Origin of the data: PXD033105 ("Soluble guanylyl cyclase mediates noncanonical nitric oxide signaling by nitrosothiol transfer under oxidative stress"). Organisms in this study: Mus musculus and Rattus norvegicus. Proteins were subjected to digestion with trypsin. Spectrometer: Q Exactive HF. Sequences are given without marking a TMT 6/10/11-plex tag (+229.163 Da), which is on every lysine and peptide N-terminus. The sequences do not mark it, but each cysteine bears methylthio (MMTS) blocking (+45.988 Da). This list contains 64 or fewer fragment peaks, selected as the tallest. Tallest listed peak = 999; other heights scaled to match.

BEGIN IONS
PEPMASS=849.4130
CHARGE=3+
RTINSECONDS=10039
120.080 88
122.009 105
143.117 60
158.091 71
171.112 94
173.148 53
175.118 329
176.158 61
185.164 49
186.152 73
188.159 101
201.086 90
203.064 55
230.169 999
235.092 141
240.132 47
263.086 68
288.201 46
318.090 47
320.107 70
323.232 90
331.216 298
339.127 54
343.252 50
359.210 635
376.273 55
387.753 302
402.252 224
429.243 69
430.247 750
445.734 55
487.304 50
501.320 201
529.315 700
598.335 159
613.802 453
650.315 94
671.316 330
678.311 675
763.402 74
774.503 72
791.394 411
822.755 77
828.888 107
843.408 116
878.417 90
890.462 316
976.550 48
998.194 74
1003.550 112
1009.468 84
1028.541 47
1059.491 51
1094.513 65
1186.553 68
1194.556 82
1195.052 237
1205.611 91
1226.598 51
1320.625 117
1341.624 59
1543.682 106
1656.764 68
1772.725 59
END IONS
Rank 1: EAVCIVLSDDTCSDEKIR
Match confidence: almost certain
Mods: only the fixed ones; Elemental formula: C99[13C]8H182N24[15N]2O36S4; Mass error: -5.1 ppm; Backbone bonds with an ion: 14 of 17; Residues the ladder does not order: S8-D9, T11-C12, S13-D14
Fragment ions: internal AV-CO at 143.117; y1-NH3 at 158.091; internal AV at 171.112; y1 at 175.118; internal SD at 203.064; cleaved tag at 230.169; internal CI-CO at 235.092; internal CI at 263.086; y2 at 288.201; internal SDD at 318.090; internal AVC at 320.107; y3++ at 323.232; a1 at 331.216; b1 at 359.210; y4++ at 387.753; a2 at 402.252; b2 at 430.247; internal EK at 487.304; a3 at 501.320; b3 at 529.315; y8++ at 613.802; a4 at 650.315; y9++ at 671.316; b4 at 678.311; a5 at 763.402; y4 at 774.503; b5 at 791.394; y12++ at 828.888; precursor-H2O+++ at 843.408; y13++ at 878.417; b6 at 890.462; y6 at 976.550; b7 at 1003.550; y15++ at 1009.468; y17++ at 1094.513; b17++ at 1186.553; b9 at 1205.611; y8 at 1226.598; b10 at 1320.625; y9 at 1341.624; y11 at 1543.682; y12 at 1656.764; b14 at 1772.725